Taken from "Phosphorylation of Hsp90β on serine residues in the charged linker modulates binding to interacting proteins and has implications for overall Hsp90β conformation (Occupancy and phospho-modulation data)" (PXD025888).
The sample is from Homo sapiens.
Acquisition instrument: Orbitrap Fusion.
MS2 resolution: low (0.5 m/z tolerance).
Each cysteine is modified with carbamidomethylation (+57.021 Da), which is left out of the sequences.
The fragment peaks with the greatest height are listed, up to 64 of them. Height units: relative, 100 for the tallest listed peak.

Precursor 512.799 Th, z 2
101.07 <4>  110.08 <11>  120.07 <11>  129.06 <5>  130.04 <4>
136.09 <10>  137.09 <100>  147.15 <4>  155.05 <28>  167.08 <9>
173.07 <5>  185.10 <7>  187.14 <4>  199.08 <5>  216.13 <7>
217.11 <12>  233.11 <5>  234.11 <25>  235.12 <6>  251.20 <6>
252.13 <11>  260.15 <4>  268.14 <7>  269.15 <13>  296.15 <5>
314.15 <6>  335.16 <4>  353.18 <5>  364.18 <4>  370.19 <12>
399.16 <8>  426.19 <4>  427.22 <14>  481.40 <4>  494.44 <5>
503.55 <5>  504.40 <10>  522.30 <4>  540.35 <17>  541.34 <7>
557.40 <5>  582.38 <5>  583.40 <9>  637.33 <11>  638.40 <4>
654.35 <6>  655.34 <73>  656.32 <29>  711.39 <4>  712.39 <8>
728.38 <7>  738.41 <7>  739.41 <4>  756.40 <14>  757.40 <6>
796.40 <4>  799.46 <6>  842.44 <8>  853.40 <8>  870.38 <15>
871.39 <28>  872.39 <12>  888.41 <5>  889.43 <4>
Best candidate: R(+10)FLLDTNK(+8) [0.99]
Modified residues: a heavy SILAC label on R1 and a heavy SILAC label on K8 | Formula: C33[13C]12H75N7[15N]6O13 | Calculated mass: 1023.5832 Da | Matched intensity: 65% | From protein: DNA replication licensing factor MCM6 (MCM6, Q14566) | Protein's organism: Homo sapiens | Order not shown by the fragments: R1-F2
Annotation:
120.07  immonium F
137.09  y1-H2O
155.05  y1
234.11  y4-H2O²⁺
251.20  y2-H2O
252.13  y2-NH3
269.15  y2
296.15  b2-H2O
314.15  b2
353.18  y3-NH3
370.19  y3
399.16  a3
427.22  b3
522.30  b4-H2O
540.35  b4
541.34  b4 M+1
637.33  b5-H2O
655.34  b5
656.32  b5 M+1
711.39  y6
728.38  a6
738.41  b6-H2O
756.40  b6
757.40  b6 M+1
842.44  a7
853.40  b7-NH3
870.38  b7